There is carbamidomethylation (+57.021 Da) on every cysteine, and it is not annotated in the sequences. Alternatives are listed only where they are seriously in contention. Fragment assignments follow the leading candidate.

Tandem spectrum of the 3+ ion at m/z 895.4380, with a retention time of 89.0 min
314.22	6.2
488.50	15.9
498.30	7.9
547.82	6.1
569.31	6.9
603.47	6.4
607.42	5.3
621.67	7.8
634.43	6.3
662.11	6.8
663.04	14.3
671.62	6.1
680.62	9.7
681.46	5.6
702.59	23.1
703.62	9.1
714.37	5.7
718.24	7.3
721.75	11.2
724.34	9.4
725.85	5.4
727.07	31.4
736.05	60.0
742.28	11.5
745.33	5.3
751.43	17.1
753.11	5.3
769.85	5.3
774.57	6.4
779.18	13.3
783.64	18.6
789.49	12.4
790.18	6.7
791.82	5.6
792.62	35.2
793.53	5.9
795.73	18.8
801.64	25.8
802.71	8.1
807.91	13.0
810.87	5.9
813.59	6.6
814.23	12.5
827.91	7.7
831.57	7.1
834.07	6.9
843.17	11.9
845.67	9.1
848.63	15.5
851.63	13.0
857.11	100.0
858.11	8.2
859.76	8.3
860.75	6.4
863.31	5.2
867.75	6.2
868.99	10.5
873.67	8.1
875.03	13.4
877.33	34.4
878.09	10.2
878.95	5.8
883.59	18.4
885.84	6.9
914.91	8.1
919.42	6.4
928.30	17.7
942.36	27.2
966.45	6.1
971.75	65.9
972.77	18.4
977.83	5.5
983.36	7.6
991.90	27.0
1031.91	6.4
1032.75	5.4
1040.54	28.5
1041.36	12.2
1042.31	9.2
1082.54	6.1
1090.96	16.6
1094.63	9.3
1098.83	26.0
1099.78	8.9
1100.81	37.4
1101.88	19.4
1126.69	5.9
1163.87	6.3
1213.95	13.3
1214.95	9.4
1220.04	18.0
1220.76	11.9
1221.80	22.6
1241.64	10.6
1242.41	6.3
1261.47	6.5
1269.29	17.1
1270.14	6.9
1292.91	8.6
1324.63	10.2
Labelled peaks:
  488.50 y4
  603.47 y5 +D
  702.59 y6 +V
  801.64 y7 +V
  971.75 y9 +GL
  1100.81 y10 +E
  1213.95 y11 +I
  671.62 y12^2 +Q
  795.73 y14^2 +FT
  859.76 y15^2 +Q
  928.30 y16^2 +H
  1090.96 y19^2 +THS
  742.28 b7
  966.45 b9 +SH
  1094.63 b10 +Q
  547.82 b10^2
  1241.64 b11 +F
  736.05 b13^2 +TQ
  792.62 b14^2 +I
  857.11 b15^2 +E
  942.36 b17^2 +GL
  991.90 b18^2 +V
  1098.83 b20^2 +VD
  1220.04 b22^2 +KN
  1269.29 b23^2 +V
  724.34 b7-H2O
  1324.63 b12-H2O
  714.37 a7
  783.64 y7-H2O or b14-H2O^2
  703.62 y6 13C
  802.71 y7 13C
  972.77 y9 13C
  1101.88 y10 13C
  1214.95 y11 13C
Match: DSDDATHSHQFTQIEGLVVDKNVK with an M+1 precursor
ID confidence: high, 90%
Mods: none | Molecular formula: C114H179N33O42 | Intensity explained: 53% | Cleavages seen: 16 of 23 | Observed mass: 2683.292 Da (M+1 peak)

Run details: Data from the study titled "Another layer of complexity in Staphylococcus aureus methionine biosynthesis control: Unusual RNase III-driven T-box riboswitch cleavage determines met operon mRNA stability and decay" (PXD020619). The sample comes from Staphylococcus aureus subsp. aureus str. Newman. Protein digestion was performed with trypsin. These are CID spectra. Expect fragment mass errors of up to 0.5 m/z.